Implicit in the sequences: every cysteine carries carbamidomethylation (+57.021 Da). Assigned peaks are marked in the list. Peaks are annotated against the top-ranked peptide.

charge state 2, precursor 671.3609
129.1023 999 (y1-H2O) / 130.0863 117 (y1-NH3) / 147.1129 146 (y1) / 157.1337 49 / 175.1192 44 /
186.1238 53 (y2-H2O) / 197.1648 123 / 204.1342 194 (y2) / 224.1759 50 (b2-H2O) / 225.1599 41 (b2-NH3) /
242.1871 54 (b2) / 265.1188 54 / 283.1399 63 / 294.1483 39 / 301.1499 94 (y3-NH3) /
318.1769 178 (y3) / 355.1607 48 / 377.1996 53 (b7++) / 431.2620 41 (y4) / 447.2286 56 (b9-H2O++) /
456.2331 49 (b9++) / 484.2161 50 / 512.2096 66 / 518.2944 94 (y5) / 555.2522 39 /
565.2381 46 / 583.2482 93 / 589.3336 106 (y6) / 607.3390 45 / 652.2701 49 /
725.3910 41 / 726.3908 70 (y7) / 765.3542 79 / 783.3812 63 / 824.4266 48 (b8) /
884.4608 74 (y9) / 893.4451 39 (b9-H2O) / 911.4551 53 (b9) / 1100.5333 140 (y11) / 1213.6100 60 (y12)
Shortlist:
1. KLSETGHASINGK (confident)
Modifications: none; Chemical formula: C56H96N18O20; Cleavages seen: 10 of 12; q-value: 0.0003; From protein: Lipoprotein (TDE_0324, Q73QW9); Position in protein: 32-44; Species: Treponema denticola; Measured neutral mass: 1340.707 Da; Residues whose order the peaks leave open: S3-E4, T5-G6

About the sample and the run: The origin of the sample is Treponema denticola ATCC 35405. The sample: strain: ATCC 35405. Cleavage enzyme: trypsin. Acquisition details: instrument Q Exactive, fragmentation HCD.